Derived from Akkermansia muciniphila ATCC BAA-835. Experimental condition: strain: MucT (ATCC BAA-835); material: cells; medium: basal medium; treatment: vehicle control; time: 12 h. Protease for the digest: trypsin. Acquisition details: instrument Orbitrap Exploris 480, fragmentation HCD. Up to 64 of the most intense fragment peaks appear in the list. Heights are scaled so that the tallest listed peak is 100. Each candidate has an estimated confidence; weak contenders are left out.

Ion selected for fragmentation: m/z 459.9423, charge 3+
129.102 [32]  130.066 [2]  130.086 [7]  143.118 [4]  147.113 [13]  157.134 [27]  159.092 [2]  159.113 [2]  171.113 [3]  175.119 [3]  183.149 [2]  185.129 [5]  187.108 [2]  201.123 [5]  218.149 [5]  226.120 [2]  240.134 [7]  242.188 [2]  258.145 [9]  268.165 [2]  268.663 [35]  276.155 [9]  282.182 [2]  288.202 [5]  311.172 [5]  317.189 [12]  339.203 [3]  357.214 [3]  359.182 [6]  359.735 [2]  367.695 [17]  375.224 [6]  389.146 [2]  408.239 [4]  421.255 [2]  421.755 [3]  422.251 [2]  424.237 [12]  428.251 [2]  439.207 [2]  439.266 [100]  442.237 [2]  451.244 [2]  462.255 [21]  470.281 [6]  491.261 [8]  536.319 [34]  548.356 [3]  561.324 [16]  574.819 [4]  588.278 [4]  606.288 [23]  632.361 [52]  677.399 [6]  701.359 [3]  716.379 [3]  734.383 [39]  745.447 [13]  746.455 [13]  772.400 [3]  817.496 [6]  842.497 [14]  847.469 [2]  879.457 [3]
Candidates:
1. KPAAAPPIAVSVEK [99%]
Mods: none | Formula: C63H108N16O18 | Theoretical neutral mass: 1376.8028 Da | Explained intensity: 72% | From protein: Uncharacterized protein (Amuc_1169, B2URA9) | Peptide ends: one end was not made by the enzyme | Order taken from the database: K1-A5
Peak assignments:
147.113	y1
276.155	y2
375.224	y3
462.255	y4
561.324	y5
632.361	y6
745.447	y7
842.497	y8
421.755	y8^2+
470.281	y9^2+
439.266	b5
536.319	b6
268.663	b6^2+
317.189	b7^2+
746.455	b8
817.496	b9
129.102	y1-18
130.086	y1-17
258.145	y2-18
130.066	y2-17^2+
357.214	y3-18
421.255	b5-18
143.118	internal AV-28
157.134	internal IA-28
159.113	internal VS-28
171.113	internal AV
185.129	internal IA
187.108	internal VS
240.134	internal PAA
282.182	internal PIA
311.172	internal PAAA